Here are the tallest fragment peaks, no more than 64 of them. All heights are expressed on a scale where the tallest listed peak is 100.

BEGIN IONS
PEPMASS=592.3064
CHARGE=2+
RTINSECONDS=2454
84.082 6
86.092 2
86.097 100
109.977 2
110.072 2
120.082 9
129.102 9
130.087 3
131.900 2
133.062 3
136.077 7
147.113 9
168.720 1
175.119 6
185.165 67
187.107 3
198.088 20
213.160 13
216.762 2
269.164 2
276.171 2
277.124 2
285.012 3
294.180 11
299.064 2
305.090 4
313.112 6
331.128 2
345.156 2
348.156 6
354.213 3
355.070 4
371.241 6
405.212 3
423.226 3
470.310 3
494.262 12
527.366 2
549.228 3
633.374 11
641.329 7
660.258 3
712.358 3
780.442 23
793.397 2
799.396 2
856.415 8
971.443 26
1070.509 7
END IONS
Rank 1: IVDGSAFAEFK - very high, 99%
Modified residues: none
Formula: C55H82N12O17
Matched intensity: 70%
Backbone bonds with an ion: 10 of 10
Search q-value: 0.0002
Protein: methylcrotonoyl-CoA carboxylase (SMACR_05026, A0A8S9A7U3)
Species: Sordaria macrospora
Observed mass: 1182.598 Da
Stretches of unproven order: none
Assignments:
84.082 immonium K-NH3
86.097 immonium L/I
120.082 immonium F
129.102 y1-H2O
130.087 y1-NH3
147.113 y1
185.165 a2
213.160 b2
276.171 y2-H2O
294.180 y2
348.156 internal FAE
405.212 y3-H2O
423.226 y3
494.262 y4
641.329 y5
712.358 y6
799.396 y7
856.415 y8
971.443 y9
1070.509 y10

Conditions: The analysed material came from Sordaria macrospora. Sample details: genotype: wild type; medium: SWG medium. Proteins were proteolysed with trypsin. Fragment spectra were generated by HCD and measured on Q Exactive HF.